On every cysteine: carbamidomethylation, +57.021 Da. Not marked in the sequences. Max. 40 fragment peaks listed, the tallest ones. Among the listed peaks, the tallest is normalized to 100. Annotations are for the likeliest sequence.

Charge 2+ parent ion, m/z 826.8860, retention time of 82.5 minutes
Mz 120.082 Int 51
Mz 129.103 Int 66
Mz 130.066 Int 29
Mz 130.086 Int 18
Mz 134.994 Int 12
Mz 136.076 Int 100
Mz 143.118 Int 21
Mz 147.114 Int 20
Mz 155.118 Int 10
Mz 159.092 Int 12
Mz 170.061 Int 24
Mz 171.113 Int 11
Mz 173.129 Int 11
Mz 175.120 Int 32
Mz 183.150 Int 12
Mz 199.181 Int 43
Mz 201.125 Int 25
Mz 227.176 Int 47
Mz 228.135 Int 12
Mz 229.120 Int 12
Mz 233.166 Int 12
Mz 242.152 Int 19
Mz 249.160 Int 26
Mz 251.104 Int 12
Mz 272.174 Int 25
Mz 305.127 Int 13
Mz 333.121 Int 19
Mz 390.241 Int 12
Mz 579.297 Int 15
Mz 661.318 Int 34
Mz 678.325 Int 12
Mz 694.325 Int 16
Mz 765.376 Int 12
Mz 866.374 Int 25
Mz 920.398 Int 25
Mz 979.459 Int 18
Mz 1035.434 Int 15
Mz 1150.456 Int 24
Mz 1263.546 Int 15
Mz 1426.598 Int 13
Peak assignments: 136.076: Y immonium | 199.181: a2 | 227.176: b2 | 390.241: b3 | 661.318: y5 | 920.398: y8 | 1035.434: y9 | 1150.456: y10 | 1263.546: y11 | 1426.598: y12
Sequence: ILYLDDGSN(+0.98)DREEL
Est. probability: 85%
Elemental formula: C70H109N17O29 | Calculated monoisotopic mass: 1651.7577 Da | Error: -0.2 ppm | Backbone bonds with an ion: 6 of 13 | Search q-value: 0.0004 | Species: Kuenenia stuttgartiensis

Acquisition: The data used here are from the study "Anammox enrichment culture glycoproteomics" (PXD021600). The study covers Candidatus Kuenenia stuttgartensis and Candidatus Brocadia sapporoensis. The sample: material: enrichment culture biomass. Proteins were cut into peptides with trypsin. Fragment spectra were generated by HCD and measured on Q Exactive.